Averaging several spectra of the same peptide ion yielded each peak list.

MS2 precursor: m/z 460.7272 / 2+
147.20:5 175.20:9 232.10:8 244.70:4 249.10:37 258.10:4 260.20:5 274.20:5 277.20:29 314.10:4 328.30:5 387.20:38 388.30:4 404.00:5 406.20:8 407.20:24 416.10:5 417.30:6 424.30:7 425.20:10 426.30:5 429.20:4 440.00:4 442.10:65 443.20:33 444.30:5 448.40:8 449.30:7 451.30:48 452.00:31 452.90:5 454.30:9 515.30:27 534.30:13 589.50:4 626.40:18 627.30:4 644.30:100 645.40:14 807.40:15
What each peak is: 175.20 -> y1, 249.10 -> a2, 258.10 -> y4²⁺, 260.20 -> b2-NH3, 277.20 -> b2, 387.20 -> y3, 406.20 -> b3, 451.30 -> precursor-H2O²⁺, 515.30 -> y4, 534.30 -> b4, 626.40 -> y5-H2O, 644.30 -> y5, 645.40 -> y5 M+1, 807.40 -> y6
Proposed sequence: IYEQPDR [99%]
Modified residues: none
Elemental formula: C40H61N11O14
Monoisotopic mass: 919.4399 Da
Explained intensity: 57%
Taxon: Schizosaccharomyces pombe

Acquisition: Species: Schizosaccharomyces pombe. The fragments were produced by CID. Fragment tolerance: 0.5 m/z.